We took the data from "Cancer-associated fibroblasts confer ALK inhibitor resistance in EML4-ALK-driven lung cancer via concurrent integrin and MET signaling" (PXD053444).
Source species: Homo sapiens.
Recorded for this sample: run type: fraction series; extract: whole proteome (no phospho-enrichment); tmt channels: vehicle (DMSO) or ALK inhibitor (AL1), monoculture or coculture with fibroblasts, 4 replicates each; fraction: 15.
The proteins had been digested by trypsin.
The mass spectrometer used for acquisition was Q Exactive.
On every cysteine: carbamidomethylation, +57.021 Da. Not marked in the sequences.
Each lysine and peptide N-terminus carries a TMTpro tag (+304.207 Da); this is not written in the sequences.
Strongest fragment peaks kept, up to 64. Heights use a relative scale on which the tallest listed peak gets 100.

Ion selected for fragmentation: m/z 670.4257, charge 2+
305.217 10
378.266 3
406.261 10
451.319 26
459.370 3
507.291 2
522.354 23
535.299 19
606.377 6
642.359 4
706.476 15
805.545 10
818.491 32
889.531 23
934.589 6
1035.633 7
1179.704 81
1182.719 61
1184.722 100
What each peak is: [(451.319, "y_1 +K"), (522.354, "y_2 +A"), (706.476, "y_4 +AL"), (805.545, "y_5 +V"), (934.589, "y_6 +E"), (406.261, "b_1 +T"), (535.299, "b_2 +E"), (818.491, "b_5 +VAL"), (889.531, "b_6 +A"), (378.266, "a_1"), (606.377, "a_3")]
Matches:
#1 TEVALAK (confidence 0.99)
Modifications: only the fixed ones | Molecular formula: C48[13C]14H108N10[15N]4O17 | Precursor mass error: +0.0 ppm | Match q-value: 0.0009 | Protein match: Microtubule-associated protein 4 (MAP4, P27816) | Observed mass: 1338.837 Da | Order taken from the database: A4-L5